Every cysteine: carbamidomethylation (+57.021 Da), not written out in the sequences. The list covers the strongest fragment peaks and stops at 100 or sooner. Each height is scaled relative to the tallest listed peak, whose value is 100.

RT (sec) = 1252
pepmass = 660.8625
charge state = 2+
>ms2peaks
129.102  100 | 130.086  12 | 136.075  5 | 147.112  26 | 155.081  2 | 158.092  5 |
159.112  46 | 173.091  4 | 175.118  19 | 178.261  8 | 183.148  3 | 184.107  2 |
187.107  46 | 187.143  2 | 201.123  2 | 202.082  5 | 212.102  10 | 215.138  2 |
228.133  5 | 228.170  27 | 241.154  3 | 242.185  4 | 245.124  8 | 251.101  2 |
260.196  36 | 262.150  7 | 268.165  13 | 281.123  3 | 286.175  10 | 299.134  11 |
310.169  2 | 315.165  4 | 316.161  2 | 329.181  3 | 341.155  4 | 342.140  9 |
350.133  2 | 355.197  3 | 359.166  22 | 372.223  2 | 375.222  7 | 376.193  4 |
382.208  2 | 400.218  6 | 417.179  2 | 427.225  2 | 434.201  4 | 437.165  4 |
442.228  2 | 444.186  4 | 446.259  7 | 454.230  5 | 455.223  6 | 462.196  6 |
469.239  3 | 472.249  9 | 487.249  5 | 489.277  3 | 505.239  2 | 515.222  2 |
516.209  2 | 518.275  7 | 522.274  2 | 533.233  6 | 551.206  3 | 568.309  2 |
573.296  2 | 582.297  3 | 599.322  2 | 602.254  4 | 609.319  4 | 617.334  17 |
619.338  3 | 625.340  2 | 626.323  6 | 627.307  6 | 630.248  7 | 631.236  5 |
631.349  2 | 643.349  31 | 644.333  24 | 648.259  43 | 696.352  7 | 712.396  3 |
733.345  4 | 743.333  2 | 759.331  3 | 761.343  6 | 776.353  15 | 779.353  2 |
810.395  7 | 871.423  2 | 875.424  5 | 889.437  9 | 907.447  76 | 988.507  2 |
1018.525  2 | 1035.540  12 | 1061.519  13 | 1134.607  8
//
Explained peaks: 147.11 = y1 +K | 260.20 = y2 +I | 375.22 = y3 +D | 446.26 = y4 +A | 609.32 = y5 +Y | 696.35 = y6 +S | 810.40 = y7 +N | 907.45 = y8 +P | 454.23 = y8(2+) | 1035.54 = y9 +K | 518.28 = y9(2+) | 1134.61 = y10 +V | 187.11 = b2 +SV | 286.18 = b3 +V | 712.40 = b7 | 1061.52 = b10 +YAD | 129.10 = y1-H2O | 130.09 = y1-NH3 | 242.19 = y2-H2O | 889.44 = y8-H2O | 1018.53 = y9-NH3 | 268.17 = b3-H2O | 159.11 = a2 | 184.11 = internal PN-CO | 202.08 = internal NS | 212.10 = internal PN | 228.17 = internal VK | 251.10 = internal SY | 281.12 = internal PNS-H2O | 299.13 = internal PNS | 350.13 = internal YAD | 427.23 = internal KPNS | 437.17 = internal SYAD | 462.20 = internal PNSY | 533.23 = internal PNSYA | 648.26 = internal PNSYAD | 136.08 = Imm-Y
First choice: SVVKPNSYADIK
Reliability: 99%
Matched intensity: 64% | Cleavages seen: 10 of 11 | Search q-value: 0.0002 | Measured neutral mass: 1319.710 Da

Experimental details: Cleavage enzyme: trypsin. Mass spectrometer Orbitrap Fusion Lumos, fragmentation HCD.